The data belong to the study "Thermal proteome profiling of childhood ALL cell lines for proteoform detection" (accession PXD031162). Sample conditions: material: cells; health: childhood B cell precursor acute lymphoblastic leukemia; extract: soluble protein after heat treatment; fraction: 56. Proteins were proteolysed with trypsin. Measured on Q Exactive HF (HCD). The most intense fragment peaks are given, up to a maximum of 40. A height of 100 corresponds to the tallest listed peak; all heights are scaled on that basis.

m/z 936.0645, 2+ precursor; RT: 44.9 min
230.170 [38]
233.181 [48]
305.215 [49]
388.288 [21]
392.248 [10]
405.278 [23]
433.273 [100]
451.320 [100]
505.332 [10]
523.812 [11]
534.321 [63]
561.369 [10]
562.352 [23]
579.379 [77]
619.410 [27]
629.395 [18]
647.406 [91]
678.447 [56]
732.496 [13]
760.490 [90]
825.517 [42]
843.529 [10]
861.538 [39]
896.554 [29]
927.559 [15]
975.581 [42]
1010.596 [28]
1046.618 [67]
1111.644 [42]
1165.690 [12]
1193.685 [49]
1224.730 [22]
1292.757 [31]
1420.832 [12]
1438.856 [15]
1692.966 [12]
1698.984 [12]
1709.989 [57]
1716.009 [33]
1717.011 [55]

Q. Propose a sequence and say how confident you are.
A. [TMTpro]-QTLLTNAFVQK[TMTpro] (prob. 99%)

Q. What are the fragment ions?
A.
305.215,intact tag
405.278,a(1)
433.273,b(1)
451.320,y(1)
534.321,b(2)
561.369,y(2)-H2O
562.352,y(2)-NH3
579.379,y(2)
619.410,a(3)
629.395,b(3)-H2O
647.406,b(3)
678.447,y(3)
732.496,a(4)
760.490,b(4)
825.517,y(4)
843.529,b(5)-H2O
861.538,b(5)
896.554,y(5)
927.559,prec-NH3(2+)
975.581,b(6)
1010.596,y(6)
1046.618,b(7)
1111.644,y(7)
1165.690,a(8)
1193.685,b(8)
1224.730,y(8)
1292.757,b(9)
1438.856,y(10)

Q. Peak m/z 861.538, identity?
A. Ion: b(5). m/z: 861.538. Corresponds to the first 5 residues (QTLLT), charge 1+.

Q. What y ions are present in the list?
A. y1, y2, y3, y4, y5, y6, y7, y8 and y10.

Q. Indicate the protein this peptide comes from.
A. Kinetochore-associated protein 1 (KNTC1, P50748), residues 117 to 127.